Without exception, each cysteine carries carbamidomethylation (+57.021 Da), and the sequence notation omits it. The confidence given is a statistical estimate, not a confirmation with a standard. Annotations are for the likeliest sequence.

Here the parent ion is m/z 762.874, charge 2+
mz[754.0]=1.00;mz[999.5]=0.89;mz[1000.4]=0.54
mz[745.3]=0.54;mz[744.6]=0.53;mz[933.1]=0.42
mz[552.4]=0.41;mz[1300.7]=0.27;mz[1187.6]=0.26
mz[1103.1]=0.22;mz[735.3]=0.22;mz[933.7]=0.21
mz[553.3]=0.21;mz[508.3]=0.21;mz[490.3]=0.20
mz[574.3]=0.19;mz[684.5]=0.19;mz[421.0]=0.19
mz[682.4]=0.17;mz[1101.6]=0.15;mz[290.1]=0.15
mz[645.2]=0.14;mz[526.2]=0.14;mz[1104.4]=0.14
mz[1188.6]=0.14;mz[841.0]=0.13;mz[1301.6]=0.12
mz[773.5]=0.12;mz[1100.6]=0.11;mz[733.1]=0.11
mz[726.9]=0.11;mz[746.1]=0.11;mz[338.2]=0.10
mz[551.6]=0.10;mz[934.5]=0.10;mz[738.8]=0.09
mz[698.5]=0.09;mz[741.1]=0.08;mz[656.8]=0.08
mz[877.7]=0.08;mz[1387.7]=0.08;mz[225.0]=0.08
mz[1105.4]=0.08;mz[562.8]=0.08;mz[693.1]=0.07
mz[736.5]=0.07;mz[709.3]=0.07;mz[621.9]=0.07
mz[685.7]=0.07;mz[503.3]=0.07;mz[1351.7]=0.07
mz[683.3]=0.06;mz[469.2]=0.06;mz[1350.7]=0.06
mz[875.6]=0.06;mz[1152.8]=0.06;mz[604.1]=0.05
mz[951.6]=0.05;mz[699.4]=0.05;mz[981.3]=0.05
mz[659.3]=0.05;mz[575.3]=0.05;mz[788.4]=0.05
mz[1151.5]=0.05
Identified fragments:
290.1  y2 +DR
503.3  y5 +AAA
574.3  y6 +A
645.2  y7 +A
773.5  y9 +GA
999.5  y11 +PE
1100.6  y12 +T
1187.6  y13 +S
1300.7  y14 +L
1387.7  y15 +S
225.0  b2 +HS
338.2  b3 +L
526.2  b5 +ST
951.6  b10
1350.7  b15
981.3  y11-H2O
508.3  b5-H2O
735.3  b7-NH3
754.0  prec-H2O^2+
575.3  y6 M+1
736.5  b7-NH3 M+1
1000.4  y11 M+1
1188.6  y13 M+1
1301.6  y14 M+1
Sequence: HSLSTPEGAAAAAADR
Reliability: high, 99%
Elemental formula: C62H101N21O24 | Share of listed intensity explained: 47% | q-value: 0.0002 | Precursor neutral mass: 1523.733 Da | Order not fixed by the main ion series: P6-E7, G8-A9

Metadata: The sample was obtained from Chlamydomonas reinhardtii. Experimental condition: run type: fraction series; strain: UTEX 2337 (cell wall-less); material: whole cells; extract: nuclear extract (CelLytic PN kit); method: size exclusion fractionation (BioSep-SEC-s4000), Orbitrap Fusion; fraction: 14. Protease: trypsin. Fragment tolerance: 0.5 m/z.